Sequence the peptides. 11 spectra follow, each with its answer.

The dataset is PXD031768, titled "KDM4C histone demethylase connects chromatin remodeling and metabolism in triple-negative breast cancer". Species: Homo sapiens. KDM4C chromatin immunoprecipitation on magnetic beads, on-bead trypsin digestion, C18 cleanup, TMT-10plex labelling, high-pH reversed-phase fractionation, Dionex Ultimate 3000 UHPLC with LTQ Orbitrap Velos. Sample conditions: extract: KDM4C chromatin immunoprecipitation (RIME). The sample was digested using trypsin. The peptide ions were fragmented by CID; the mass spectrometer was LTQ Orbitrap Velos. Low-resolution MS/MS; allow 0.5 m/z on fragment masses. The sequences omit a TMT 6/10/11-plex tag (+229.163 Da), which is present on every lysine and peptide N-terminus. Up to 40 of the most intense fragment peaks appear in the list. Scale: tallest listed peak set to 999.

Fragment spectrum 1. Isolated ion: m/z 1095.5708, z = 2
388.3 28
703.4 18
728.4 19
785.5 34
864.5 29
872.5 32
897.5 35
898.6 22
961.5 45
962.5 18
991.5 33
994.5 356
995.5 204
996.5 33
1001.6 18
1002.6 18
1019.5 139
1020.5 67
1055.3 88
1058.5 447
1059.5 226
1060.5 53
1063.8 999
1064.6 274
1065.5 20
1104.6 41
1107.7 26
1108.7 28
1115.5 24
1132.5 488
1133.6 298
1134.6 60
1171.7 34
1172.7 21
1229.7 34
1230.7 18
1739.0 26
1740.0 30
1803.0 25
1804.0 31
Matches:
1) SAPWNSFLPPPPPM[+15.9949]PGPR, strong
Mods: oxidation on M14
Formula: C100[13C]4H153N24[15N]O25S
Matched peaks:
1132.5	b8
1058.5	y10
1133.6	b8 13C
1059.5	y10 13C
1019.5	b7
1020.5	b7 13C
961.5	y9
1104.6	a8
785.5	b5
1229.7	b9
1171.7	y11
991.5	a7
872.5	b6
1804.0	y16 13C
864.5	y8
388.3	b2
1803.0	y16
1115.5	b8-NH3
1172.7	y11 13C
1230.7	b9 13C
1002.6	b7-NH3
962.5	y9 13C
1001.6	b7-H2O

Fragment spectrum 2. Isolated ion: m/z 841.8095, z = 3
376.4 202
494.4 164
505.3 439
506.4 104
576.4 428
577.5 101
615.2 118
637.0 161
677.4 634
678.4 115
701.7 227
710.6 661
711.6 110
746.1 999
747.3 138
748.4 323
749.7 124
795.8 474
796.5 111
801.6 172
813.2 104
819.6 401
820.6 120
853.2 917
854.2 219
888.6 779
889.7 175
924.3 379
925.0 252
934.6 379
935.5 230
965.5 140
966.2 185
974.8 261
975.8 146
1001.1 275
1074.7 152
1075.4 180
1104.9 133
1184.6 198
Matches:
1) TLKGETTTEAVDAATAEK, very strong
Mods: only the fixed ones
Formula: C100[13C]12H190N23[15N]3O38
Matched peaks:
746.1	b10(2+)
853.2	b12(2+)
888.6	b13(2+)
710.6	b9(2+)
677.4	y4
795.8	b11(2+)
505.3	y2
576.4	y3
819.6	y6
924.3	b14(2+)
934.6	y7
748.4	y5
1001.1	b16-H2O(2+)
974.8	b15(2+)
935.5	y7 13C
701.7	b9-H2O(2+)
801.6	b3
494.4	b5(2+)
1074.7	b17(2+)
820.6	y6 13C
678.4	y4 13C
506.4	y2 13C
577.5	y3 13C

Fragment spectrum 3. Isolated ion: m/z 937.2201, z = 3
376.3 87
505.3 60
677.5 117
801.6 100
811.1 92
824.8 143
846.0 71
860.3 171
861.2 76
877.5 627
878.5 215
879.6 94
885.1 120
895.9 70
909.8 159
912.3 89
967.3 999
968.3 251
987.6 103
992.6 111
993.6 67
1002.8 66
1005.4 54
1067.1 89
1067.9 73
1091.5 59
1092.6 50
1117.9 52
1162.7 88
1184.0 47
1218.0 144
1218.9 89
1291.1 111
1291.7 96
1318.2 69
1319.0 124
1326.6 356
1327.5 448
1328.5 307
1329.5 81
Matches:
1) TLKGETTTKAVDAETAEK, strong
Mods: only the fixed ones
Formula: C111[13C]16H217N25[15N]4O40
Matched peaks:
967.3	b12(2+)
877.5	y6
878.5	y6 13C
860.3	b10(2+)
909.8	b11(2+)
1218.0	b17(2+)
824.8	b9(2+)
677.5	y4
992.6	y7
987.6	b5
801.6	b3
811.1	y11(2+)
912.3	y13(2+)
1067.1	b14(2+)
1162.7	y9
376.3	y1
993.6	y7 13C
1002.8	b13(2+)
505.3	y2
1091.5	y8
1005.4	y15(2+)
1117.9	b15(2+)
1092.6	y8 13C
1184.0	y16(2+)

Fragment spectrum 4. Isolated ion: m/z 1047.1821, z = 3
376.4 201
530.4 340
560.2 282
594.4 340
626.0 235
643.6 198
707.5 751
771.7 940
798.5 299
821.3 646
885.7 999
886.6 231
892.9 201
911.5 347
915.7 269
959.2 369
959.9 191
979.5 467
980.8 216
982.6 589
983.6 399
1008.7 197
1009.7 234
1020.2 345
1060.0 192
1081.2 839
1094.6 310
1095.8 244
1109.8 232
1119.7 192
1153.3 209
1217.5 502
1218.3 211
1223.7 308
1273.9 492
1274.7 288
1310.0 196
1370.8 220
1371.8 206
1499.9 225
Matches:
1) YFGSNIAHMYQVEFEDGSQIAM[+15.9949]K, very strong
Mods: oxidation on M22
Formula: C135[13C]8H213N31[15N]2O42S2
Matched peaks:
885.7	b13(2+)
771.7	b11(2+)
1081.2	b16(2+)
707.5	y4
821.3	b12(2+)
982.6	b7
1217.5	b19(2+)
1273.9	b20(2+)
979.5	y7
983.6	b7 13C
959.2	b14(2+)
911.5	b6
594.4	y3
1094.6	y8
1223.7	y9
798.5	b5
560.2	b8(2+)
1095.8	y8 13C
626.0	b9(2+)
1109.8	b17(2+)
1370.8	y10
1153.3	b18(2+)
1371.8	y10 13C
376.4	y1
1119.7	b8

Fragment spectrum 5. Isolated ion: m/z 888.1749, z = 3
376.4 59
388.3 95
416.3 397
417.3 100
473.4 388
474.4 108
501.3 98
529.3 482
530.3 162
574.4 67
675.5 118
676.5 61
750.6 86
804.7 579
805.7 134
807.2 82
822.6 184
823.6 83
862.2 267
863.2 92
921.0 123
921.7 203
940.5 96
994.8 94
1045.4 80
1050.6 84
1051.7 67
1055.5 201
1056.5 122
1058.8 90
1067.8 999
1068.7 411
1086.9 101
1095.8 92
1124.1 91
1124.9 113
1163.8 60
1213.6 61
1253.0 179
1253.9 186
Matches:
1) WIPGAADDSKLEVFTTPK, very strong
Mods: only the fixed ones
Formula: C115[13C]12H199N24[15N]3O34
Matched peaks:
1067.8	y16(2+)
804.7	y10(2+)
529.3	b2
416.3	b1
473.4	y2
862.2	y11(2+)
921.7	y6
1055.5	b8
822.6	y5
530.3	b2 13C
921.0	b13(2+)
1056.5	b8 13C
675.5	y4
474.4	y2 13C
417.3	b1 13C
501.3	a2
940.5	b7
388.3	a1
994.8	b14(2+)
1095.8	b16(2+)
1124.1	y17(2+)
1058.8	y16-H2O(2+)
750.6	b10(2+)
1050.6	y7
823.6	y5 13C
807.2	b11(2+)
1045.4	b15(2+)
574.4	y3
1051.7	y7 13C
676.5	y4 13C
1163.8	y8
376.4	y1

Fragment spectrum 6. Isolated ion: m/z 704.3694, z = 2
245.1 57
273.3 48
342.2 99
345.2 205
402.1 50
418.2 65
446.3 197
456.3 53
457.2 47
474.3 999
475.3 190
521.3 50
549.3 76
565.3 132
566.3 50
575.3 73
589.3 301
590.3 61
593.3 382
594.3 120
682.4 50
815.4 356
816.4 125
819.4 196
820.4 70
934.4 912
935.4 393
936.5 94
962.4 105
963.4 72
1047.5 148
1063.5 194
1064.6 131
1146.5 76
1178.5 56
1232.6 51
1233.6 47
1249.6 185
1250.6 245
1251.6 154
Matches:
1) DTFPEDIVSR, very strong
Mods: only the fixed ones
Formula: C59[13C]4H99N14[15N]O21
Matched peaks:
474.3	y4
934.4	b6
935.4	b6 13C
593.3	b3
815.4	y7
589.3	y5
345.2	b1
446.3	b2
819.4	b5
1063.5	y9
475.3	y4 13C
1047.5	b7
565.3	a3
1064.6	y9 13C
816.4	y7 13C
594.3	b3 13C
962.4	y8
1146.5	b8
575.3	b3-H2O
963.4	y8 13C
820.4	b5 13C
418.2	a2
590.3	y5 13C
245.1	y2-NH3
456.3	y4-H2O
1233.6	b9

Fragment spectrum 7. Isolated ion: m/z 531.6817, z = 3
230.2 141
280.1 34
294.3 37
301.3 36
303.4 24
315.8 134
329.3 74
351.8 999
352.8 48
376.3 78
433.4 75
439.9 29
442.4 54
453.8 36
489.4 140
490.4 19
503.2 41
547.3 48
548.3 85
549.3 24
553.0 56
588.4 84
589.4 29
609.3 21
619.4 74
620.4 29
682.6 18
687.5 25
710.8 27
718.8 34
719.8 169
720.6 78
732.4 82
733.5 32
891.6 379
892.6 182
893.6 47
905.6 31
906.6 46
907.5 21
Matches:
1) KVMRMLK, strong
Mods: only the fixed ones
Formula: C63[13C]12H136N15[15N]3O14S2
Matched peaks:
489.4	y2
376.3	y1
553.0	b5(2+)
294.3	b1(2+)
490.4	y2 13C

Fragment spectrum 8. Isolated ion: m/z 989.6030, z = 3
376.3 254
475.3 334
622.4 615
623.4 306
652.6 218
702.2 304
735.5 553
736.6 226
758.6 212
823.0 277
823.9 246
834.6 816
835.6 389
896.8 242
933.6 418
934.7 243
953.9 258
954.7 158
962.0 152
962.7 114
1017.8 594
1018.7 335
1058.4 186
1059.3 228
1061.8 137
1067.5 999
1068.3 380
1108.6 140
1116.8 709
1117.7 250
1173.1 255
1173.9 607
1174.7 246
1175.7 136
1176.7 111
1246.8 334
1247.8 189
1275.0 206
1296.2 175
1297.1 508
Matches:
1) KLFDLLDVLEFNQVVIFVK, very strong
Mods: only the fixed ones
Formula: C135[13C]12H235N26[15N]3O34
Matched peaks:
1067.5	b14(2+)
834.6	y5
1116.8	b15(2+)
622.4	y3
1017.8	b13(2+)
735.5	y4
933.6	y6
835.6	y5 13C
475.3	y2
1246.8	b17(2+)
623.4	y3 13C
702.2	b8(2+)
823.0	b10(2+)
953.9	b12(2+)
1173.1	b16(2+)
376.3	y1
934.7	y6 13C
896.8	b11(2+)
736.6	y4 13C
652.6	b7(2+)
758.6	b9(2+)
1296.2	b18(2+)
1061.8	y7
1175.7	y8
962.7	b4
1176.7	y8 13C

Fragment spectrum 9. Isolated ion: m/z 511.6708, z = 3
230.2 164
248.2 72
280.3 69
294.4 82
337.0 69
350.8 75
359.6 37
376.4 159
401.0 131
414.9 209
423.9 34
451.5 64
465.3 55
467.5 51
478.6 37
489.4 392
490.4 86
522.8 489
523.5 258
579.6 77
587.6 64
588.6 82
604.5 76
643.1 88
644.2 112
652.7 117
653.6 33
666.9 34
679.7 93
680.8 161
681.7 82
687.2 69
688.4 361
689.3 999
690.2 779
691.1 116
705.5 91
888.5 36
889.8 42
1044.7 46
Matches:
1) KLQTDIK, very strong
Mods: only the fixed ones
Formula: C61[13C]12H128N13[15N]3O18
Matched peaks:
522.8	b5(2+)
489.4	y2
414.9	b3(2+)
376.4	y1
705.5	y4
490.4	y2 13C
294.4	b1(2+)
579.6	b6(2+)
604.5	y3
350.8	b2(2+)
587.6	b1
1044.7	b5

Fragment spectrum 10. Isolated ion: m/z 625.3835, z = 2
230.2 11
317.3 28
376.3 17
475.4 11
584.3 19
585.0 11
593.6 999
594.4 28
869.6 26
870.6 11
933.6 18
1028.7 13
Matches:
1) SPM[+15.9949]TLVK, strong
Mods: oxidation on M3
Formula: C50[13C]8H102N10[15N]2O15S
Matched peaks:
317.3	b1
376.3	y1
475.4	y2

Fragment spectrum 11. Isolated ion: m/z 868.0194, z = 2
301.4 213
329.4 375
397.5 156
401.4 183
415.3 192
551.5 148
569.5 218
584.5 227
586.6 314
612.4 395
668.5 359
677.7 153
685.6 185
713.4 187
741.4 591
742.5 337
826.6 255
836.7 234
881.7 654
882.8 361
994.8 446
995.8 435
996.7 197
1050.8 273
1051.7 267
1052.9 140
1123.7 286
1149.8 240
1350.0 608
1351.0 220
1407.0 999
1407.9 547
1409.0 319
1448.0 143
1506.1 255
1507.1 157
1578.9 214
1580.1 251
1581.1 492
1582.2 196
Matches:
1) VGPEELPVVGQLLR, very strong
Mods: only the fixed ones
Formula: C76[13C]4H136N19[15N]O22
Matched peaks:
1407.0	y13
881.7	y8
1350.0	y12
741.4	b5
1407.9	y13 13C
994.8	y9
612.4	b4
329.4	b1
882.8	y8 13C
668.5	y6-NH3
742.5	b5 13C
586.6	y5
1123.7	y10
1050.8	b8
826.6	a6
1149.8	b9
836.7	b6-H2O
584.5	a4
1351.0	y12 13C
569.5	y5-NH3
301.4	a1
685.6	y6
401.4	y3
1448.0	b12